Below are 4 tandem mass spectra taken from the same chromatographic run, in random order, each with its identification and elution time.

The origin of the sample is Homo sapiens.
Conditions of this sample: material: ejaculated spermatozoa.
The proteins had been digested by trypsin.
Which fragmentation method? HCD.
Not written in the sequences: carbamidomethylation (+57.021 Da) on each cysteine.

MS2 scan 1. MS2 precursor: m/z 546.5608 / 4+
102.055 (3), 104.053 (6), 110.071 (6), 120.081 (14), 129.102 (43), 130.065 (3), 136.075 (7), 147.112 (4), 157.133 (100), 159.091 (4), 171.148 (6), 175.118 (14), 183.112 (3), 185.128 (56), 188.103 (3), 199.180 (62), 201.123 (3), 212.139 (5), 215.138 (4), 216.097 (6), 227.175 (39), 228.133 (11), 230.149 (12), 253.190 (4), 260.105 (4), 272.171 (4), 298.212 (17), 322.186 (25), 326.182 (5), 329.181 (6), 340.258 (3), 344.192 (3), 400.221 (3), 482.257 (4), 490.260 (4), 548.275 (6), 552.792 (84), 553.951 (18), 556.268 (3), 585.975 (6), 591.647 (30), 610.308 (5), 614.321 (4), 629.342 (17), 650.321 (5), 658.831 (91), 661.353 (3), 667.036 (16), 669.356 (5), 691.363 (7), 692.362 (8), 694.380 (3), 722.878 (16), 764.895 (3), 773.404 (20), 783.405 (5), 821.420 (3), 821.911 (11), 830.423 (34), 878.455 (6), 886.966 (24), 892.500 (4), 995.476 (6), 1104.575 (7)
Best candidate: ALLIINTKPDGPITREEFR [high]
Ions assigned:
102.055 3 immonium E
104.053 6 ?
110.071 6 ?
120.081 14 immonium F
129.102 43 ?
130.065 3 ?
136.075 7 ?
147.112 4 ?
157.133 100 a2
159.091 4 ?
171.148 6 ?
175.118 14 y1
183.112 3 ?
185.128 56 b2
188.103 3 int NT-CO
199.180 62 int LL-CO
201.123 3 ?
212.139 5 int TK-H2O
215.138 4 int IT
216.097 6 int NT
227.175 39 int LL
228.133 11 int IN
230.149 12 int TK
253.190 4 ?
260.105 4 ?
272.171 4 ?
298.212 17 b3
322.186 25 y2
326.182 5 int NTK-H2O
329.181 6 int INT
340.258 3 int LLI
344.192 3 int NTK
400.221 3 ?
482.257 4 y12³⁺
490.260 4 ?
548.275 6 ?
552.792 84 y9²⁺
553.951 18 y14³⁺
556.268 3 ?
585.975 6 ?
591.647 30 y15³⁺
610.308 5 y10²⁺
614.321 4 ?
629.342 17 y16³⁺
650.321 5 y11-NH3²⁺
658.831 91 y11²⁺
661.353 3 ?
667.036 16 y17³⁺
669.356 5 ?
691.363 7 ?
692.362 8 ?
694.380 3 ?
722.878 16 y12²⁺
764.895 3 y13-NH3²⁺
773.404 20 y13²⁺
783.405 5 ?
821.420 3 y14-H2O²⁺
821.911 11 y14-NH3²⁺
830.423 34 y14²⁺
878.455 6 y15-NH3²⁺
886.966 24 y15²⁺
892.500 4 ?
995.476 6 ?
1104.575 7 y9
Recorded at 58.5 min

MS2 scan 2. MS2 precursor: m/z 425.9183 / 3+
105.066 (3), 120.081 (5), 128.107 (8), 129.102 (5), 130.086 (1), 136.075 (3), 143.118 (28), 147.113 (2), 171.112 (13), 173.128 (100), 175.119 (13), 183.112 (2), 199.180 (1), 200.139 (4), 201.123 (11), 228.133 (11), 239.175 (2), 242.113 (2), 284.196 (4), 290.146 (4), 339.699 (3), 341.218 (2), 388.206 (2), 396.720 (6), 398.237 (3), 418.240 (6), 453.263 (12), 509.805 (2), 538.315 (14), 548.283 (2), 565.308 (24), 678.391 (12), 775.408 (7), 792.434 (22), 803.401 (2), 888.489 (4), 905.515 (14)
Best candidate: SIGILNIFKDR [high]
Ions assigned:
105.066 3 ?
120.081 5 immonium F
128.107 8 ?
129.102 5 ?
130.086 1 ?
136.075 3 ?
143.118 28 int IG-CO
147.113 2 ?
171.112 13 int IG
173.128 100 a2
175.119 13 y1
183.112 2 b2-H2O
199.180 1 ?
200.139 4 int LN-CO
201.123 11 b2
228.133 11 int LN
239.175 2 ?
242.113 2 ?
284.196 4 int IGI
290.146 4 y2
339.699 3 y5²⁺
341.218 2 int ILN
388.206 2 y6-NH3²⁺
396.720 6 y6²⁺
398.237 3 int GILN
418.240 6 y3
453.263 12 y7²⁺
509.805 2 y8²⁺
538.315 14 y9²⁺
548.283 2 y4-NH3
565.308 24 y4
678.391 12 y5
775.408 7 y6-NH3
792.434 22 y6
803.401 2 ?
888.489 4 y7-NH3
905.515 14 y7
Recorded at 65.7 min

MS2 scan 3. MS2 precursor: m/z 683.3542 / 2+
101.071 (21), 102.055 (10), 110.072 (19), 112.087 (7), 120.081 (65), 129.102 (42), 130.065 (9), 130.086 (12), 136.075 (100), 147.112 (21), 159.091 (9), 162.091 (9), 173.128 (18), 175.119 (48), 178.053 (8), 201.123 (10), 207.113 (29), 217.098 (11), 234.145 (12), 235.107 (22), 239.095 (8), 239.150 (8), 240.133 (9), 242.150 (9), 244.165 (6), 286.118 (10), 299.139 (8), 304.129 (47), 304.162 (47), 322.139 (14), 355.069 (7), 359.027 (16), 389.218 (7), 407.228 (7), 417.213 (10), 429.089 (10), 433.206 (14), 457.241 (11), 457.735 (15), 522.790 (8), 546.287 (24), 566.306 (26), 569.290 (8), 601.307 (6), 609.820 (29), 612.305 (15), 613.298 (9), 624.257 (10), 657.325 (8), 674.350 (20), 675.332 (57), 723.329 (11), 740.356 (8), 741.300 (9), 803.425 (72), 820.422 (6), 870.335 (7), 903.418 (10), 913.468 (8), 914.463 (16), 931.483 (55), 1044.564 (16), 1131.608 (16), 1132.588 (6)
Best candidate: FSSLQKEIEER [high]
Ions assigned:
101.071 21 immonium Q
102.055 10 immonium E
110.072 19 ?
112.087 7 immonium R-NH3
120.081 65 immonium F
129.102 42 ?
130.065 9 ?
130.086 12 ?
136.075 100 ?
147.112 21 ?
159.091 9 ?
162.091 9 ?
173.128 18 int SL-CO
175.119 48 y1
178.053 8 ?
201.123 10 int SL
207.113 29 a2
217.098 11 b2-H2O
234.145 12 ?
235.107 22 b2
239.095 8 ?
239.150 8 ?
240.133 9 ?
242.150 9 int LQ
244.165 6 ?
286.118 10 ?
299.139 8 ?
304.129 47 b3-H2O
304.162 47 y2
322.139 14 b3
355.069 7 ?
359.027 16 ?
389.218 7 ?
407.228 7 ?
417.213 10 b4-H2O
429.089 10 ?
433.206 14 y3
457.241 11 y7-H2O²⁺
457.735 15 y7-NH3²⁺
522.790 8 y8²⁺
546.287 24 y4
566.306 26 y9²⁺
569.290 8 ?
601.307 6 y10-NH3²⁺
609.820 29 y10²⁺
612.305 15 ?
613.298 9 ?
624.257 10 ?
657.325 8 y5-H2O
674.350 20 parent-H2O²⁺
675.332 57 y5
723.329 11 ?
740.356 8 ?
741.300 9 ?
803.425 72 y6
820.422 6 b7
870.335 7 ?
903.418 10 ?
913.468 8 y7-H2O
914.463 16 y7-NH3
931.483 55 y7
1044.564 16 y8
1131.608 16 y9
1132.588 6 ?
Recorded at 34.9 min

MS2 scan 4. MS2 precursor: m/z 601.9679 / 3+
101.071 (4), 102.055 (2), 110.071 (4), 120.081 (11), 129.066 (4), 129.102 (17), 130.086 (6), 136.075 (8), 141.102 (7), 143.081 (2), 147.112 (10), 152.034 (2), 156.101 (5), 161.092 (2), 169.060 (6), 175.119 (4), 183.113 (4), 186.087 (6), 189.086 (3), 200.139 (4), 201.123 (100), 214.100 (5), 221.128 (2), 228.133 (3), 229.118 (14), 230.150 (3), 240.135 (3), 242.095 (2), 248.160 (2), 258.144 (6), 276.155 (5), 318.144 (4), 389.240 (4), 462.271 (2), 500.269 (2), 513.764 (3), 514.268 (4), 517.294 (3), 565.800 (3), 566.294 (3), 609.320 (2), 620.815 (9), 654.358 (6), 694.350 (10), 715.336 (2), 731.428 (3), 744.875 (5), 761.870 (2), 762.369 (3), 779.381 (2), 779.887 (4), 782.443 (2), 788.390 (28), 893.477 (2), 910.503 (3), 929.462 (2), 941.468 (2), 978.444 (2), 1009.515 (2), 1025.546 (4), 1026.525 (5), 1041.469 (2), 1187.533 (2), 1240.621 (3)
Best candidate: DISTFSQDQKHQIEK [high]
Ions assigned:
101.071 4 immonium Q
102.055 2 immonium E
110.071 4 immonium H
120.081 11 immonium F
129.066 4 ?
129.102 17 y1-H2O
130.086 6 y1-NH3
136.075 8 ?
141.102 7 ?
143.081 2 ?
147.112 10 y1
152.034 2 ?
156.101 5 ?
161.092 2 int ST-CO
169.060 6 ?
175.119 4 ?
183.113 4 ?
186.087 6 ?
189.086 3 int ST
200.139 4 ?
201.123 100 a2
214.100 5 ?
221.128 2 ?
228.133 3 ?
229.118 14 b2
230.150 3 ?
240.135 3 ?
242.095 2 ?
248.160 2 ?
258.144 6 y2-H2O
276.155 5 y2
318.144 4 ?
389.240 4 y3
462.271 2 ?
500.269 2 y4-NH3
513.764 3 ?
514.268 4 ?
517.294 3 y4
565.800 3 ?
566.294 3 ?
609.320 2 ?
620.815 9 y10²⁺
654.358 6 y5
694.350 10 y11²⁺
715.336 2 ?
731.428 3 ?
744.875 5 y12²⁺
761.870 2 ?
762.369 3 ?
779.381 2 y13-H2O²⁺
779.887 4 y13-NH3²⁺
782.443 2 y6
788.390 28 y13²⁺
893.477 2 y7-NH3
910.503 3 y7
929.462 2 ?
941.468 2 ?
978.444 2 ?
1009.515 2 ?
1025.546 4 y8
1026.525 5 ?
1041.469 2 ?
1187.533 2 ?
1240.621 3 y10
Recorded at 25.7 min